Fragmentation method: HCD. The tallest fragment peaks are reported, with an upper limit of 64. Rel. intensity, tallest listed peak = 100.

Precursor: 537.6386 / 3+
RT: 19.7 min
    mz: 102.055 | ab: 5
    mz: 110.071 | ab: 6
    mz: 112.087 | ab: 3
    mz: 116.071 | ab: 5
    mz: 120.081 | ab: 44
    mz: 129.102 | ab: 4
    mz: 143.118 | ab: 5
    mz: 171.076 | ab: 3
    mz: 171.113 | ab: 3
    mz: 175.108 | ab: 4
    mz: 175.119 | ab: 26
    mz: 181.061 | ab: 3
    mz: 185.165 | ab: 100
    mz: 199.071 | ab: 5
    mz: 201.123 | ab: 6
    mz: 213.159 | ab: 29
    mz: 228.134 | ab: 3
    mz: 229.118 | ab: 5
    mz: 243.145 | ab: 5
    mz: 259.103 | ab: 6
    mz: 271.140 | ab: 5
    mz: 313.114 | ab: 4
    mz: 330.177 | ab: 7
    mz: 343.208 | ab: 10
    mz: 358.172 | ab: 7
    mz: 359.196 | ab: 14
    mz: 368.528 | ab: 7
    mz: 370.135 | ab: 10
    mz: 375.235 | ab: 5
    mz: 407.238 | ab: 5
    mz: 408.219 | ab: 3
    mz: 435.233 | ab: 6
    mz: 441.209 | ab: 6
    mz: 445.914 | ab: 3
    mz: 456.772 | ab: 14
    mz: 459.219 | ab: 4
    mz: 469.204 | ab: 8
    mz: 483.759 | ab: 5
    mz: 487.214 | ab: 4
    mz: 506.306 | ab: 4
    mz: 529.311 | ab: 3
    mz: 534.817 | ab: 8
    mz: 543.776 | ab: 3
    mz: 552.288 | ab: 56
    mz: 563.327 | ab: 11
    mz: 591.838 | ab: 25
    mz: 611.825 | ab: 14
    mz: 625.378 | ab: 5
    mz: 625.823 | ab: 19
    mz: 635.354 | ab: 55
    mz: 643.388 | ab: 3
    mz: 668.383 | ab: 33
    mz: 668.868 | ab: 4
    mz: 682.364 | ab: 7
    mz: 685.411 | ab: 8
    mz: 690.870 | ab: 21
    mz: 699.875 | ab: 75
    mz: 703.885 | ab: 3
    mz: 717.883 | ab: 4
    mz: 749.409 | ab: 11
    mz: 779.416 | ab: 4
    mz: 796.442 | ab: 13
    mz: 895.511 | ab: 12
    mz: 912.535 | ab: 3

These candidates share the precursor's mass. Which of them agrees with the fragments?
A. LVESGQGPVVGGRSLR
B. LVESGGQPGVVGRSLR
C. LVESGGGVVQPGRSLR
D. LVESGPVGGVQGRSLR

Candidate C. A count of matched b and y ions gives 8 for A, 9 for B, 15 for C and 9 for D.

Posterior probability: 99%
Fragment annotation: 102.06 E immonium, 112.09 R-NH3 immonium, 175.12 y_1, 185.17 a_2, 201.12 SL internal, 213.16 b_2, 228.13 VQ internal, 229.12 VE internal, 259.10 SGGG internal, 271.14 GGGV internal, 343.21 y_6(2+), 375.24 y_3, 407.24 y_7(2+), 456.77 y_8(2+), 506.31 y_9(2+), 534.82 y_10(2+), 563.33 y_11(2+), 591.84 y_12(2+), 635.35 y_13(2+), 668.38 y_6-NH3, 685.41 y_6, 690.87 y_14-H2O(2+), 699.88 y_14(2+), 749.41 y_15(2+), 796.44 y_7-NH3, 895.51 y_8-NH3, 912.54 y_8